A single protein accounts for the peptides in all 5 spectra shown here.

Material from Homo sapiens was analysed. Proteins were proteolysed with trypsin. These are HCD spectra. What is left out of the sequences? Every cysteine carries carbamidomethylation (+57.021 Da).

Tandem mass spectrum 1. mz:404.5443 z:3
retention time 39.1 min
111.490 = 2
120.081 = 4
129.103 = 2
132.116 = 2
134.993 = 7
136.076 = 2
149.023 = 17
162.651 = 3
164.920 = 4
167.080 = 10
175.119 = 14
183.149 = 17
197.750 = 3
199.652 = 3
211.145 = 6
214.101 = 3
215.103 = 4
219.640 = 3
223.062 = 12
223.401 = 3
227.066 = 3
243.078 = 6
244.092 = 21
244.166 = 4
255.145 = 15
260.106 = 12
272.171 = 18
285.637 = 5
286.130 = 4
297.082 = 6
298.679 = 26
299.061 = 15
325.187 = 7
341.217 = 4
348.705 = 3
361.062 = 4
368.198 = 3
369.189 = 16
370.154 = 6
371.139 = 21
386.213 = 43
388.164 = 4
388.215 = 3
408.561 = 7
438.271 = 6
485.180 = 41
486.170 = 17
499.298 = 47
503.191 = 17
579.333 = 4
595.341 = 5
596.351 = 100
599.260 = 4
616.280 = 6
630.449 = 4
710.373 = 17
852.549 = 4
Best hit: QMQDIPINPR
Confidence: very strong
Peak assignments:
  175.119 y1
  183.149 internal-IP-CO
  211.145 internal-IP
  243.078 b2-NH3
  244.092 internal-QD
  255.145 y2-NH3
  260.106 b2
  272.171 y2
  298.679 y5++
  325.187 internal-PIN
  369.189 y3-NH3
  370.154 b3-H2O
  371.139 b3-NH3
  386.213 y3
  388.164 b3
  438.271 internal-IPIN
  485.180 b4-H2O
  499.298 y4
  503.191 b4
  596.351 y5
  616.280 b5

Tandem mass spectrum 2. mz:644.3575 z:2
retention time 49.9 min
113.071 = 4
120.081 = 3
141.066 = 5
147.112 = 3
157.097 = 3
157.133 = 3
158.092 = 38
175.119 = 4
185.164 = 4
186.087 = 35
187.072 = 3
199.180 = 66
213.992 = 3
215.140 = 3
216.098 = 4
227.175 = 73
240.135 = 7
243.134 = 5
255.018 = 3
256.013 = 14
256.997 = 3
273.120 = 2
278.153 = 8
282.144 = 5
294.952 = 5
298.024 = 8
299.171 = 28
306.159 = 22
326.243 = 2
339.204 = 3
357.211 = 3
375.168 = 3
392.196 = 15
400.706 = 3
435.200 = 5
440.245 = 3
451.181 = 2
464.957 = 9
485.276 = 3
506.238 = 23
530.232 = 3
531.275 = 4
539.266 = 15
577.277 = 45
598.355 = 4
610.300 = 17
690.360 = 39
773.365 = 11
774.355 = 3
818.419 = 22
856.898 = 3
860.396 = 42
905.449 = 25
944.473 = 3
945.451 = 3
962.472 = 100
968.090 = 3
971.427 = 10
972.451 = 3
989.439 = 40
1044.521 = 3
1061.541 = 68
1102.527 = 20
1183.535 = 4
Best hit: LLVGSQIAAEMR
Confidence: very strong
Peak assignments:
  157.097 internal-VG
  158.092 y1-NH3
  175.119 y1
  199.180 a2
  216.098 internal-SQ
  227.175 b2
  273.120 internal-GSQ
  306.159 y2
  326.243 b3
  357.211 internal-LVGS
  400.706 y7-H2O++
  435.200 y3
  506.238 y4
  531.275 y10++
  577.277 y5
  598.355 b6
  690.360 y6
  818.419 y7
  905.449 y8
  945.451 y9-NH3
  962.472 y9
  1044.521 y10-NH3
  1061.541 y10

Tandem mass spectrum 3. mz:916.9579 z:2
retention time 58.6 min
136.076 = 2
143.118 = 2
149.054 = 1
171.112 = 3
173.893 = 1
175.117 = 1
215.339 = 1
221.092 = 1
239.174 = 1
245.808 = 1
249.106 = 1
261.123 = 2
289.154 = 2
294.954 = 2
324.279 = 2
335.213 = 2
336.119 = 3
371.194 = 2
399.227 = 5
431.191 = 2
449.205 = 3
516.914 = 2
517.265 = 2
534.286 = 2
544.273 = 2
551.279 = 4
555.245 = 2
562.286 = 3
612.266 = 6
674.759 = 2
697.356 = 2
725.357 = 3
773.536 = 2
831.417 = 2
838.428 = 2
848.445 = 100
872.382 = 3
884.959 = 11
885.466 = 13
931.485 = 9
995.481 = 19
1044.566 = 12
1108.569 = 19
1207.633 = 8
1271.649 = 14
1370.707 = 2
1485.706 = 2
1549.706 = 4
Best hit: GLIDYYLM(ox)PSLSTTSR
Confidence: very strong
Peak assignments:
  136.076 immonium Y
  143.118 a2
  171.112 b2
  175.117 y1
  399.227 b4
  544.273 b5-H2O
  551.279 y5
  555.245 internal-IDYY
  562.286 b5
  697.356 a6
  725.357 b6
  831.417 y8-NH3
  838.428 b7
  848.445 y8
  884.959 precursor-CH4SO++
  885.466 precursor-CH4SO++ M+1
  931.485 y9-CH4SO
  995.481 y9
  1044.566 y10-CH4SO
  1108.569 y10
  1207.633 y11-CH4SO
  1271.649 y11
  1549.706 y13

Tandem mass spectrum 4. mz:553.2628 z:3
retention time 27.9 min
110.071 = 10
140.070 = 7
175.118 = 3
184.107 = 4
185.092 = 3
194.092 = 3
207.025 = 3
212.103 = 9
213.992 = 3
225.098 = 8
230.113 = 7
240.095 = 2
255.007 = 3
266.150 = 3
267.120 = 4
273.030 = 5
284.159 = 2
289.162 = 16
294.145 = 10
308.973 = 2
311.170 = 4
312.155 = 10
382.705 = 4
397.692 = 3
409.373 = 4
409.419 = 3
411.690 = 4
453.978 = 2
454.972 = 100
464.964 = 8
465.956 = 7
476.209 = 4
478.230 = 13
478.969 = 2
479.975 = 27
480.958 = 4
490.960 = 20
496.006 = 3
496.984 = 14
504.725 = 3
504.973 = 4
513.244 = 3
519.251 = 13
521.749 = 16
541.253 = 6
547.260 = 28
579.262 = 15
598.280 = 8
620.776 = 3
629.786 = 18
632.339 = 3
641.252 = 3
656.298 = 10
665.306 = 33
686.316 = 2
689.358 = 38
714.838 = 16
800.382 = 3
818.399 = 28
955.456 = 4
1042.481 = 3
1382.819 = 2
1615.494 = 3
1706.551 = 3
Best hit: QTVATDSHEGLTENR
Confidence: very strong
Peak assignments:
  110.071 immonium H
  175.118 y1
  212.103 b2-H2O
  225.098 internal-SH
  230.113 b2
  289.162 y2
  311.170 b3-H2O
  312.155 b3-NH3
  411.690 b8-H2O++
  476.209 b9-H2O++
  478.230 y8++
  504.725 b10-H2O++
  519.251 y4
  521.749 y9++
  547.260 precursor-H2O+++
  579.262 y10++
  598.280 b6-H2O
  620.776 y11-H2O++
  629.786 y11++
  632.339 y5
  656.298 y12-H2O++
  665.306 y12++
  689.358 y6
  714.838 y13++
  800.382 y7-H2O
  818.399 y7
  955.456 y8
  1042.481 y9

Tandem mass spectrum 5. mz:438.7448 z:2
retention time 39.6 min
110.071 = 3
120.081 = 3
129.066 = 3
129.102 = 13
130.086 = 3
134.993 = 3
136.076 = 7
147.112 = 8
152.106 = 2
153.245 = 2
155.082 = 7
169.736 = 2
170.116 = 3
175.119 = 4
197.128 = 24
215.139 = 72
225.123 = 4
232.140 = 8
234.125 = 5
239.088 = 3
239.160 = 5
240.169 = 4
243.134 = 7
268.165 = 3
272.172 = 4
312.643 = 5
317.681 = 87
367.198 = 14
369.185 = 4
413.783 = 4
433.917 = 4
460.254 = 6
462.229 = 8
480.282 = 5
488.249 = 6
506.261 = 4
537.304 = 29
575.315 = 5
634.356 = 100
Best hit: EIPGIGYK
Confidence: very strong
Peak assignments:
  129.102 y1-H2O
  130.086 y1-NH3
  136.076 immonium Y
  147.112 y1
  155.082 internal-PG
  215.139 a2
  225.123 b2-H2O
  243.134 b2
  268.165 internal-IPG
  317.681 y6++
  367.198 y3
  480.282 y4
  488.249 internal-PGIGY
  537.304 y5
  634.356 y6

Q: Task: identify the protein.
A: DNA polymerase iota (POLI, Q9UNA4).

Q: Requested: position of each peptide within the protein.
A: LLVGSQIAAEMR (198-209), EIPGIGYK (263-270), GLIDYYLMPSLSTTSR (447-462), QMQDIPINPR (576-585), QTVATDSHEGLTENR (679-693).

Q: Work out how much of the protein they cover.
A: Together they cover 61 out of 740 residues (8%).